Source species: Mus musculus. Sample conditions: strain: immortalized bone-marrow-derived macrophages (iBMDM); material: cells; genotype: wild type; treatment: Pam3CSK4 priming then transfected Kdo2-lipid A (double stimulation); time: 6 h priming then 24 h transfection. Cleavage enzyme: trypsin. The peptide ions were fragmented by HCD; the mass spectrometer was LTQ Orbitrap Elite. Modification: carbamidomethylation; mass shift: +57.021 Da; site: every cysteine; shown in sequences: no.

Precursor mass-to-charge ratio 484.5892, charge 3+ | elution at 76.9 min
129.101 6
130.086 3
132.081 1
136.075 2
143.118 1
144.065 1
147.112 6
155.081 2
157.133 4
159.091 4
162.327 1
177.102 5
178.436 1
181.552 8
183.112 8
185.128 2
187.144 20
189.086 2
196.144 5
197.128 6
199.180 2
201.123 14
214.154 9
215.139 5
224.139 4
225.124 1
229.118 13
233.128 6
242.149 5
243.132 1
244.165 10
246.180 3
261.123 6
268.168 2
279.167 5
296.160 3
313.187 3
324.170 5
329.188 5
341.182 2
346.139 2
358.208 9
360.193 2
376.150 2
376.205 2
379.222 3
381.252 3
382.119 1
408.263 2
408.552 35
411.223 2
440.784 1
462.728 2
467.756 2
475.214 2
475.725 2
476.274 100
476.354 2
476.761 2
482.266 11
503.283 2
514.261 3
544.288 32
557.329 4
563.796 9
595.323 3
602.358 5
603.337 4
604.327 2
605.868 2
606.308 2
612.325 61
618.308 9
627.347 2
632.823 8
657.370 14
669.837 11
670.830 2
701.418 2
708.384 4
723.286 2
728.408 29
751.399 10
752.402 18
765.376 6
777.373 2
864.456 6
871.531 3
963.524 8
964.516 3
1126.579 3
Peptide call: IDPYVFDREGLK (99%)
Mods: none; Error: +0.1 ppm; Share of listed intensity explained: 31%; Protein match: Cytosolic phospholipase A2 (Pla2g4a, P47713)
Assigned peaks: 612.325 y10++, 408.552 y10+++, 201.123 a2, 229.118 b2, 482.266 y8++, 669.837 y11++, 563.796 y9++, 963.524 y8, 129.101 y1-H2O, 864.456 y7, 147.112 y1, 602.358 y5, 1126.579 y9, 130.086 y1-NH3, 136.075 imm. Y, 360.193 int. PYV, 376.150 int. DPY, 475.214 int. DPYV
Probable co-eluting peptide: QLALWNPK (2+, m/z 485.28): 242.149 b2, 244.165 y2, 313.187 b3, 358.208 y3, 544.288 y4, 657.370 y5, 728.408 y6